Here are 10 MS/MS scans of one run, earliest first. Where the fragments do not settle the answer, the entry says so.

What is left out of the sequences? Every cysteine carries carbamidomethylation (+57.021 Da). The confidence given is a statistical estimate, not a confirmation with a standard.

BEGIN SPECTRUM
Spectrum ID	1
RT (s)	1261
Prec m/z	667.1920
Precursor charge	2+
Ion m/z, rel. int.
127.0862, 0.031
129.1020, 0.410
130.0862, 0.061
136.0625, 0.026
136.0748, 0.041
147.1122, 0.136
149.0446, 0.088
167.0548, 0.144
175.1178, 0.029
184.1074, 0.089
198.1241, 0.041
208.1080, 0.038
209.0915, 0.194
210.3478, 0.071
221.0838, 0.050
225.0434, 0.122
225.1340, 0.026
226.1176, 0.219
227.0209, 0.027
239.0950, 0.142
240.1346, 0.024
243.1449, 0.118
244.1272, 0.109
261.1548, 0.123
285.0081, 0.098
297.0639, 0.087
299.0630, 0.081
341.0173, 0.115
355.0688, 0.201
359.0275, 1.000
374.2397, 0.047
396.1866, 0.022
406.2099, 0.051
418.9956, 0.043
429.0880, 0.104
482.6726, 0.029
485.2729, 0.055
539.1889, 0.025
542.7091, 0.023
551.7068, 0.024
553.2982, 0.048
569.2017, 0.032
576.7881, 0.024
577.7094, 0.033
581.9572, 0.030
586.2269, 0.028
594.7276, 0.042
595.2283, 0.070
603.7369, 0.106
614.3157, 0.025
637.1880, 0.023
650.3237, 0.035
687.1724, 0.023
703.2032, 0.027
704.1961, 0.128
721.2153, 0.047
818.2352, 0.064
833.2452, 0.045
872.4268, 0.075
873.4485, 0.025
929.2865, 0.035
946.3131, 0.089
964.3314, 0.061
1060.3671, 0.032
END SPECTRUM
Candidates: no peptide assigned

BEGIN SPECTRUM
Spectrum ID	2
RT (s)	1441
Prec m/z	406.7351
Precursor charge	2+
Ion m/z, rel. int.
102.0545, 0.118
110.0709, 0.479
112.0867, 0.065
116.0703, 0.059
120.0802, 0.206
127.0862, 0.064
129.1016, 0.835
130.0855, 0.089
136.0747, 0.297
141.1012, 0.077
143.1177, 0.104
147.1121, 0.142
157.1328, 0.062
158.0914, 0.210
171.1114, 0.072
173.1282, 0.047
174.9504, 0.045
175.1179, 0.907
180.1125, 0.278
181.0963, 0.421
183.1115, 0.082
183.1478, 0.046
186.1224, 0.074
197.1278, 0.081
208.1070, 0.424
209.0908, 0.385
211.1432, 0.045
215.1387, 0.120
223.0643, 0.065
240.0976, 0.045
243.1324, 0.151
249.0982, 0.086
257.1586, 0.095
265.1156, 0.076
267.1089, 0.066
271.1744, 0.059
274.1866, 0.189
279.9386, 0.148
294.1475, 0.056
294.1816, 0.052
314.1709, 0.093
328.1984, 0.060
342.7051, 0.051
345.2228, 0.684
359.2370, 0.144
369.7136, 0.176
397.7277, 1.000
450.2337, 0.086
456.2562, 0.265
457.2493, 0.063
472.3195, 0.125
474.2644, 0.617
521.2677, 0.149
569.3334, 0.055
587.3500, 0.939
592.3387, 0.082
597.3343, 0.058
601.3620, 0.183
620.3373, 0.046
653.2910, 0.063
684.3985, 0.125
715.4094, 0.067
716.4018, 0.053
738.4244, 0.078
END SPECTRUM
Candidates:
* QPLEAVR	0.98
Fragment annotation:
immonium E: 102.0545
immonium R-NH3: 112.0867
int AV-CO: 143.1177
y1-NH3: 158.0914
int AV: 171.1114
y1: 175.1179
int PL-CO: 183.1478
b2-H2O: 208.1070
b2-NH3: 209.0908
int PL: 211.1432
int LE-CO: 215.1387
int LE: 243.1324
y2-NH3: 257.1586
y2: 274.1866
y5^2+: 294.1816
int LEA: 314.1709
y3-NH3: 328.1984
y6^2+: 342.7051
y3: 345.2228
prec-H2O^2+: 397.7277
b4-H2O: 450.2337
y4-H2O: 456.2562
y4: 474.2644
b5-H2O: 521.2677
y5-H2O: 569.3334
y5: 587.3500
b6-H2O: 620.3373
y6: 684.3985

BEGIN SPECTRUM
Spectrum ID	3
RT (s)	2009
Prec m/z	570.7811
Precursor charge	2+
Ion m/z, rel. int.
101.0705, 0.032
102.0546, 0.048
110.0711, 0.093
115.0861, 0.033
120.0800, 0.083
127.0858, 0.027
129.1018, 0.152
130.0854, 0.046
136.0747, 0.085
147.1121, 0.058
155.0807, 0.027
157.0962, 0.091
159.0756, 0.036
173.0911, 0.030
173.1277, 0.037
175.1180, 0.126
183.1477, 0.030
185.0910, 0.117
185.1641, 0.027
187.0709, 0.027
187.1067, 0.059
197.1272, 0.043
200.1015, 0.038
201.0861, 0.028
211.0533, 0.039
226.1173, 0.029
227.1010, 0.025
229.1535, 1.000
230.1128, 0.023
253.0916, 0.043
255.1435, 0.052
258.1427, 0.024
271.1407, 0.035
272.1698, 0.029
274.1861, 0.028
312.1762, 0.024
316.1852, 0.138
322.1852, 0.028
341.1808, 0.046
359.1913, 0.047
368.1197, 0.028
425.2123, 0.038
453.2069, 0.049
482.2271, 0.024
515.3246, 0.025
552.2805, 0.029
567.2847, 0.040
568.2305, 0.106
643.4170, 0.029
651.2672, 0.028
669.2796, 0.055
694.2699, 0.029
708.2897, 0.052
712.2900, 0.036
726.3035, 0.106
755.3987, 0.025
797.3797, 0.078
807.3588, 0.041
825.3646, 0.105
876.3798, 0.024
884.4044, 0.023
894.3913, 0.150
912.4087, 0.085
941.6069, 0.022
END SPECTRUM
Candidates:
* TGTVLTYDDR	0.75
* something unlisted	0.25
Fragment annotation:
immonium Y: 136.0747
b2: 159.0756
y1: 175.1180
b4-H2O: 341.1808
b4: 359.1913
y4: 568.2305
y5-H2O: 651.2672
y5: 669.2796

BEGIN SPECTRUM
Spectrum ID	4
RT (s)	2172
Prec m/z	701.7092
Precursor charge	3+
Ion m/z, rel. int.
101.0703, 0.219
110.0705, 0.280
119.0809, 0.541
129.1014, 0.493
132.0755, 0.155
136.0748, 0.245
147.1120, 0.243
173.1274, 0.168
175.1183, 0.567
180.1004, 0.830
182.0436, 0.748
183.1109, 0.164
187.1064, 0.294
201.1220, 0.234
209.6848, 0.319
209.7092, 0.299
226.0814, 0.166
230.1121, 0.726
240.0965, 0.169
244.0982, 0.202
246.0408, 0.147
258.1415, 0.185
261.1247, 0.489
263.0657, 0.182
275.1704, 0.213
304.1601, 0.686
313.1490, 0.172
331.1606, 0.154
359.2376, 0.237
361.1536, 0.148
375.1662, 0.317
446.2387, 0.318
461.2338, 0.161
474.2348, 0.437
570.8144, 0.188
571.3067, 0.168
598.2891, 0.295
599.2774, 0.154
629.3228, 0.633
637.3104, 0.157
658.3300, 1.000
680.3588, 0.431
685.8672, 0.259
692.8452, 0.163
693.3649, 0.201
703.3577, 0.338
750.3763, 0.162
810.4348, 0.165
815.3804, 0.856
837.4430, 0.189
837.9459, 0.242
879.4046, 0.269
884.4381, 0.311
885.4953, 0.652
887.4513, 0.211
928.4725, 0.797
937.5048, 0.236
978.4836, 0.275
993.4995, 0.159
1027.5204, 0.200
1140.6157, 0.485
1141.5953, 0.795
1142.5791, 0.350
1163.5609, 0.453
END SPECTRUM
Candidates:
* TQTVTAIEQAHLLVHADQK	0.90
Fragment annotation:
immonium Q: 101.0703
immonium H: 110.0705
y1-H2O: 129.1014
y1: 147.1120
b2: 230.1121
y2-NH3: 258.1415
y2: 275.1704
b3-H2O: 313.1490
b3: 331.1606
y4: 461.2338
y5: 598.2891
y12-H2O^2+: 685.8672
y7: 810.4348
y15^2+: 837.4430
y15^2+ isotope: 837.9459
y17^2+: 937.5048
b11-NH3: 1163.5609
Likely co-fragmented peptide: IM[+15.9949]NVIGEPIDER/2 at m/z 701.35, with y1 175.1183, b2 261.1247, y2 304.1601, b3 375.1662, b4 474.2348, y5 629.3228, y7 815.3804, y8 928.4725

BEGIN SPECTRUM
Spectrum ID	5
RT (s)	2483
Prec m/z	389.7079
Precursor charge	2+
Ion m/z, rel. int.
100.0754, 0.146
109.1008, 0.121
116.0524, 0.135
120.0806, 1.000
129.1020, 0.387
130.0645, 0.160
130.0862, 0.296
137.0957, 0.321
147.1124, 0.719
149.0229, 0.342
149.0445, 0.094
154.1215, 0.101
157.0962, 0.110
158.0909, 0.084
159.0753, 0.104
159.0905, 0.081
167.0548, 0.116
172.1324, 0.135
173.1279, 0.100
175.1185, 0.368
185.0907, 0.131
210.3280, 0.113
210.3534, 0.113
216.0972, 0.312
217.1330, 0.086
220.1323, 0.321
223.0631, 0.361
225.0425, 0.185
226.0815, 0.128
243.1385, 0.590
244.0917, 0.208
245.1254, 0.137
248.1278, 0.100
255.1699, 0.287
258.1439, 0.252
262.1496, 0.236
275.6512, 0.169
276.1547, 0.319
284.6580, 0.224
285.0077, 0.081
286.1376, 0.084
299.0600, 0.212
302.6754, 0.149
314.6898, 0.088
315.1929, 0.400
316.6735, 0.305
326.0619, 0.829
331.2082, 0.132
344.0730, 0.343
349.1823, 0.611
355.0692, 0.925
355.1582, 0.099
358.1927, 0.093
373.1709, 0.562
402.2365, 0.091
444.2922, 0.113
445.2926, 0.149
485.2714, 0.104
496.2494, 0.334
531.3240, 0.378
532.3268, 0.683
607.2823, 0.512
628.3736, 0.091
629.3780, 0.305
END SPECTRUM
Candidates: unidentified

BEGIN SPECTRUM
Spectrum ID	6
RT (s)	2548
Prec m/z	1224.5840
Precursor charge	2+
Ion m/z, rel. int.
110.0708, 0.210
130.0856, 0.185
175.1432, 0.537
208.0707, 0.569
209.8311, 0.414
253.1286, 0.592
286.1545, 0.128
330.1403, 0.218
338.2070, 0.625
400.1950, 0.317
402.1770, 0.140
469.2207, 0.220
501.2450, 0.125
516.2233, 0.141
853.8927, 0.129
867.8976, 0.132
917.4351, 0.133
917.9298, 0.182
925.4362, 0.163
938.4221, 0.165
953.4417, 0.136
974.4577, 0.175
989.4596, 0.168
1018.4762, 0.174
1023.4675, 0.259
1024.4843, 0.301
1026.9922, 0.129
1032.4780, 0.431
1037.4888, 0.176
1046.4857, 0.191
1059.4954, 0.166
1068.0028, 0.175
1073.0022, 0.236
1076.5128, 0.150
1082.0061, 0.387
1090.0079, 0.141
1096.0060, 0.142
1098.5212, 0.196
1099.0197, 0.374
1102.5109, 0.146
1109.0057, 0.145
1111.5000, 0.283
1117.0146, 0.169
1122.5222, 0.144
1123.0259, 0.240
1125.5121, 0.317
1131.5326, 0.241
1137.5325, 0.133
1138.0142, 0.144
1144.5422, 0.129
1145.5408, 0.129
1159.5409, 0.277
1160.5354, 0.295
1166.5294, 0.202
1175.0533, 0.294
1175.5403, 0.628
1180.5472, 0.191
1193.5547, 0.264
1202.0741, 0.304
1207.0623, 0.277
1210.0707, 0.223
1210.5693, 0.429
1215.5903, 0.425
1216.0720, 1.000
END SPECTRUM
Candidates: not identified

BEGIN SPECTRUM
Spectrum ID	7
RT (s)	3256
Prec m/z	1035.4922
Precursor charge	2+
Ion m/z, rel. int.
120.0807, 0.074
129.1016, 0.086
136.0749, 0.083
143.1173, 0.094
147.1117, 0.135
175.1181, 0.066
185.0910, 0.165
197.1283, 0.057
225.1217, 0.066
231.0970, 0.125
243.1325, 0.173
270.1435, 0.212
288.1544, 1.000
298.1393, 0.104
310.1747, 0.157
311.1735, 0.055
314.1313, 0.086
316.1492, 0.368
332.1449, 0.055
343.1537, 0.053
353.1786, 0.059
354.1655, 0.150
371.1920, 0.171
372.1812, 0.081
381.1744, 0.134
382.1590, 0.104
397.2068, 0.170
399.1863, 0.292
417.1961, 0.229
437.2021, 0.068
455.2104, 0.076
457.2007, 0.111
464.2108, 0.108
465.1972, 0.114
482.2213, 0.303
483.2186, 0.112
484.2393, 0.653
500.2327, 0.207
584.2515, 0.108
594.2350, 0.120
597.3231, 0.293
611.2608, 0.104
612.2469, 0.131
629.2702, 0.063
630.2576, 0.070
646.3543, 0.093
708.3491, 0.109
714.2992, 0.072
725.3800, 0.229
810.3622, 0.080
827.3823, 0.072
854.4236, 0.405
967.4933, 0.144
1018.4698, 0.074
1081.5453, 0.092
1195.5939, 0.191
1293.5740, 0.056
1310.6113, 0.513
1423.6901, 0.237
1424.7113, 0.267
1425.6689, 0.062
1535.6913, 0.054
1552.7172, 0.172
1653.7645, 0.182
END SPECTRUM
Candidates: no confident match

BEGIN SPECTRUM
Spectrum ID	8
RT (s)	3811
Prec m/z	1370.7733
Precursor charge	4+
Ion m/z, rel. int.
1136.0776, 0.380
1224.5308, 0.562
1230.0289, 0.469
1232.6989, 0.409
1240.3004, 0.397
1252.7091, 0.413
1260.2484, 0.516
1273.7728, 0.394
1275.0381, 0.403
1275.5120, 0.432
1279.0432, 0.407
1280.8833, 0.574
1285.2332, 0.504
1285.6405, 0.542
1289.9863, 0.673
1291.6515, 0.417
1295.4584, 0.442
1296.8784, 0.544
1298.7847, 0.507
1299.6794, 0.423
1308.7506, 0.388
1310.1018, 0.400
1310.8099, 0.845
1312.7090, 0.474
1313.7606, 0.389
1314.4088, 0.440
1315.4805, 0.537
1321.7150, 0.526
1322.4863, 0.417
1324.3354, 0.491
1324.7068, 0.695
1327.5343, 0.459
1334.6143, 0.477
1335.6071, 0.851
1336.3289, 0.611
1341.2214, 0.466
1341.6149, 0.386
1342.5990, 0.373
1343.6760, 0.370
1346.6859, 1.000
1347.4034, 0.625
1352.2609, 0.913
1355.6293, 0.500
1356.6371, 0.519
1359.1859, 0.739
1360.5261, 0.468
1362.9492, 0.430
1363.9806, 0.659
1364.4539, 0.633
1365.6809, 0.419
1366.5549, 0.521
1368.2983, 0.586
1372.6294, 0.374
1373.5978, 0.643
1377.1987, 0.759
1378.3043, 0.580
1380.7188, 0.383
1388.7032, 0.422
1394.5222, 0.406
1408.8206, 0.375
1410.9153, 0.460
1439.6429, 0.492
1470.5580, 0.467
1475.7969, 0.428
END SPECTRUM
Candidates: none found

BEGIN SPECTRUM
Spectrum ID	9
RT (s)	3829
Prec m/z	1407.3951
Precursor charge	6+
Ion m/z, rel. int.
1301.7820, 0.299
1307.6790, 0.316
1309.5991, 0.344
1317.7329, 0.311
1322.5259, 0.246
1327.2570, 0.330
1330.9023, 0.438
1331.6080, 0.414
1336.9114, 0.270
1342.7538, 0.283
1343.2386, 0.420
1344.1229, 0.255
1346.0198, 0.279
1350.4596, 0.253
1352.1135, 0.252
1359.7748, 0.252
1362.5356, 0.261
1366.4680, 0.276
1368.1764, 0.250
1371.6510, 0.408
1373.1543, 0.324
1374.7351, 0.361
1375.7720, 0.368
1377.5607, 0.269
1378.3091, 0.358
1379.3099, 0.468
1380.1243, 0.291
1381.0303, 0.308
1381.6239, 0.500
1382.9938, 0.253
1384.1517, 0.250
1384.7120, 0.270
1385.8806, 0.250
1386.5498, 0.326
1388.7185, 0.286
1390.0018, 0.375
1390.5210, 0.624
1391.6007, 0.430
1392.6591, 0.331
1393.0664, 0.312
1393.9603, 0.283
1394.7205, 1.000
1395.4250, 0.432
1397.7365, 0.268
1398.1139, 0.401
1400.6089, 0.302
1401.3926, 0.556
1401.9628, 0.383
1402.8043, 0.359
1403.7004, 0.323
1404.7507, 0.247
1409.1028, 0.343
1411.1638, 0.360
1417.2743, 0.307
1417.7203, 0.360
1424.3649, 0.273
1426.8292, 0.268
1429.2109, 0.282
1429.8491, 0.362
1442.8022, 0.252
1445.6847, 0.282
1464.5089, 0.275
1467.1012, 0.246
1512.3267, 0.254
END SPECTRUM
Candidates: unknown

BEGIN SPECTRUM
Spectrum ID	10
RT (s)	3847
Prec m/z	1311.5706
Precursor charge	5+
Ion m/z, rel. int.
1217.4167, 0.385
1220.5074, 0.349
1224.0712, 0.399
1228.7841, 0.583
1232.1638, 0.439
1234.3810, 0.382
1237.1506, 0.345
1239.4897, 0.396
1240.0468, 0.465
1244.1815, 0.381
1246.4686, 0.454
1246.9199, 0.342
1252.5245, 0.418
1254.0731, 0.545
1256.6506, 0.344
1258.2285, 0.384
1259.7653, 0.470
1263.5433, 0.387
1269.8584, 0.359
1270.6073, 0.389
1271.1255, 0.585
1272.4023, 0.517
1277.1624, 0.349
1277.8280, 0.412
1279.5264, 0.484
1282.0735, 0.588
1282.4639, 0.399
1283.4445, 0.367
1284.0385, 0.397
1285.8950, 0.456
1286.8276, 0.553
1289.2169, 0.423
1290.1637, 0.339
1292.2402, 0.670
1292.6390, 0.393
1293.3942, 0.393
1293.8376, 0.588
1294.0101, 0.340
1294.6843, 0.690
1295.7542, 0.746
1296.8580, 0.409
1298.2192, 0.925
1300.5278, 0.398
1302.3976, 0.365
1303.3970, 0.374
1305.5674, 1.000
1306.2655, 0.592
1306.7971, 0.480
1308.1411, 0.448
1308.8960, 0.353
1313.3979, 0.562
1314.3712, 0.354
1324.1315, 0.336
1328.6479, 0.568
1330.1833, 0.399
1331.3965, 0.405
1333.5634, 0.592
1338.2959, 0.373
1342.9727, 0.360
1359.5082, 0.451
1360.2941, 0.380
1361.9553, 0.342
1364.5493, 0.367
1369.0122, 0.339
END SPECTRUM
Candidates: no confident match

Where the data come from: enzyme=trypsin. The instrument was Q Exactive HF-X.